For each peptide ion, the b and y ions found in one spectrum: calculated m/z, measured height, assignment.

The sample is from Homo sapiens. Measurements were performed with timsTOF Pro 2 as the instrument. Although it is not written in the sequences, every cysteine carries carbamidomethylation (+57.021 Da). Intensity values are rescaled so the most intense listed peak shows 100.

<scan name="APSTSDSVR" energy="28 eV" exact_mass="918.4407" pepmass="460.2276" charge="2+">
<masses>256.129 361.219 476.246 559.236 563.278 646.268 664.326 751.358 848.411</masses>
<heights>10 11 23 10 21 5 39 100 12</heights>
<ion>"b3" "y3" "y4" "b6" "y5" "b7" "y6" "y7" "y8"</ion>
</scan>

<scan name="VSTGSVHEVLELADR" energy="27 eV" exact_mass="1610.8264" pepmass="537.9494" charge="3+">
<masses>361.183 432.209 474.267 541.285 590.820 603.310 634.336 662.846 713.370 716.394 756.886 797.379 815.462 944.505 1009.531 1081.564</masses>
<heights>45 9 40 79 38 16 41 66 58 17 100 15 8 9 21 7</heights>
<ion>"y3" "b5" "y4" "y9(2+)" "y10(2+)" "y5" "y11(2+)" "y12(2+)" "y13(2+)" "y6" "y14(2+)" "b8" "y7" "y8" "b10" "y9"</ion>
</scan>

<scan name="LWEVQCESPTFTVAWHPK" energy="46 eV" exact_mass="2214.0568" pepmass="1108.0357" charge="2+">
<masses>244.166 300.171 381.224 429.213 528.282 567.304 638.341 656.340 816.371 838.457 1032.446 1183.626 1559.731</masses>
<heights>42 57 43 63 55 68 17 100 85 18 23 35 48</heights>
<ion>"y2" "b2" "y3" "b3" "b4" "y4" "y5" "b5" "b6" "y7" "b8" "y10" "y13"</ion>
</scan>

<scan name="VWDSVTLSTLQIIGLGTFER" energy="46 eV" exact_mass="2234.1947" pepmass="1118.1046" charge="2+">
<masses>304.162 401.182 451.230 488.214 552.278 587.282 609.299 688.330 722.383 779.405 801.414 892.489 1005.573 1133.631 1434.795</masses>
<heights>20 82 38 38 18 58 88 60 93 17 78 100 48 37 20</heights>
<ion>"y2" "b3" "y3" "b4" "y4" "b5" "y5" "b6" "y6" "y7" "b7" "y8" "y9" "y10" "y13"</ion>
</scan>

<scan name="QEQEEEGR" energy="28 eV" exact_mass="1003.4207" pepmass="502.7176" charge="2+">
<masses>232.140 258.108 361.183 386.167 490.226 619.268 747.327 876.369</masses>
<heights>18 37 33 20 100 42 36 24</heights>
<ion>"y2" "b2" "y3" "b3" "y4" "y5" "y6" "y7"</ion>
</scan>

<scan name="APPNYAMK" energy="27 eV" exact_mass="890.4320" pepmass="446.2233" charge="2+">
<masses>278.153 349.190 380.193 512.254 543.256 626.297 723.349 820.402</masses>
<heights>12 11 22 25 27 23 100 18</heights>
<ion>"y2" "y3" "b4" "y4" "b5" "y5" "y6" "y7"</ion>
</scan>

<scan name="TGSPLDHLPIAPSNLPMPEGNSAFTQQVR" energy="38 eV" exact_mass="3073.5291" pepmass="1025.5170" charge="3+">
<masses>459.738 525.770 530.305 600.325 631.352 667.328 700.862 708.331 757.404 778.421 781.375 805.930 821.415 837.917 849.458 871.451 894.939 984.498 986.981 1022.499 1031.552 1102.589 1107.554 1149.065 1252.639 1333.650 1400.717</masses>
<heights>44 32 49 62 20 100 46 17 50 8 64 24 30 44 48 42 25 34 47 39 9 18 8 36 9 11 20</heights>
<ion>"b9(2+)" "y9(2+)" "y4" "b12(2+)" "y5" "y12(2+)" "b14(2+)" "b7" "b15(2+)" "y6" "y14(2+)" "b16(2+)" "b8" "y15(2+)" "y7" "b17(2+)" "y16(2+)" "b19(2+)" "y18(2+)" "y19(2+)" "b10" "b11" "y10" "b23(2+)" "y23(2+)" "y12" "b14"</ion>
</scan>

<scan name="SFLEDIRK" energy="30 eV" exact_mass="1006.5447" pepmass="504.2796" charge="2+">
<masses>235.108 303.214 348.192 416.298 477.234 531.325 592.261 660.367 773.452 861.446 920.520</masses>
<heights>16 17 15 49 5 48 4 76 100 3 3</heights>
<ion>"b2" "y2" "b3" "y3" "b4" "y4" "b5" "y5" "y6" "b7" "y7"</ion>
</scan>

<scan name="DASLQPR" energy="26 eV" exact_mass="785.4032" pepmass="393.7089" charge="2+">
<masses>272.172 274.103 400.230 513.314 600.346 671.383</masses>
<heights>28 14 52 31 100 3</heights>
<ion>"y2" "b3" "y3" "y4" "y5" "y6"</ion>
</scan>

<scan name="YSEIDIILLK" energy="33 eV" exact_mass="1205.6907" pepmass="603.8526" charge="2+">
<masses>251.103 373.281 380.145 486.365 493.229 599.449 608.256 714.476 721.340 827.560 834.424 956.603 1043.635</masses>
<heights>100 72 14 49 26 64 49 62 25 46 12 22 54</heights>
<ion>"b2" "y3" "b3" "y4" "b4" "y5" "b5" "y6" "b6" "y7" "b7" "y8" "y9"</ion>
</scan>